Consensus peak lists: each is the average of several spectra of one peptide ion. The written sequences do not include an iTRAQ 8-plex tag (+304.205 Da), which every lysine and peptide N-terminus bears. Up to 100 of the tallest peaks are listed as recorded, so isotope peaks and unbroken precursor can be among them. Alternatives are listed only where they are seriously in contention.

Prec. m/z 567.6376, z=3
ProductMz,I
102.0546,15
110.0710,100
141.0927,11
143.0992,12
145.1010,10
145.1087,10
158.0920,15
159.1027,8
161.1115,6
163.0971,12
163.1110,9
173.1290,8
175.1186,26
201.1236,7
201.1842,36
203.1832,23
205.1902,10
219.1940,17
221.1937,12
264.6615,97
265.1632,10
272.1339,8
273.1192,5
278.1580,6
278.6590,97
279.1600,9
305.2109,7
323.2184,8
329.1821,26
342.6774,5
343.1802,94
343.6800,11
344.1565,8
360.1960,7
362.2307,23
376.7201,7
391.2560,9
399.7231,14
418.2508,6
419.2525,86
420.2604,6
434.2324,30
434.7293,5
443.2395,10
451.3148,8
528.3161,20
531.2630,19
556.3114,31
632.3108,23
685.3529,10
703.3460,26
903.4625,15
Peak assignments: imm H = 110.07 | b3++ = 278.66 | b4++ = 343.18 | b2 = 419.25 | b3 = 556.31 | b6-H2O++ = 434.23 | y8 = 703.35 | y1 = 175.12 | b1 = 362.23 | y7 = 632.31 | a3 = 528.32 | y6 = 531.26 | y1-NH3 = 158.09 | y10 = 903.46 | imm E = 102.05 | b5++ = 399.72 | b4++ M+1 = 343.68 | b4 = 685.35 | b6++ = 443.24 | a2 = 391.26 | b3++ M+1 = 279.16 | y3-NH3 = 272.13 | LS-CO internal = 173.13 | ATGN internal = 344.16 | whole tag = 305.21 | LS internal = 201.12 | y4 = 360.20 | b2 M+1 = 420.26 | TGN internal = 273.12 | b6-H2O++ M+1 = 434.73
Suggested sequence: GGHELSLATGNAGGR
How sure: very high, 99%
Modified residues: only the fixed ones | Elemental formula: C63[13C]7H117N24[15N]O24 | Explained intensity: 68% | Source protein: Superoxide dismutase [Cu-Zn] 1 (CSD1, P24704) | Protein positions: 128-142

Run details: Origin (species): Arabidopsis thaliana. Ions fragmented via HCD.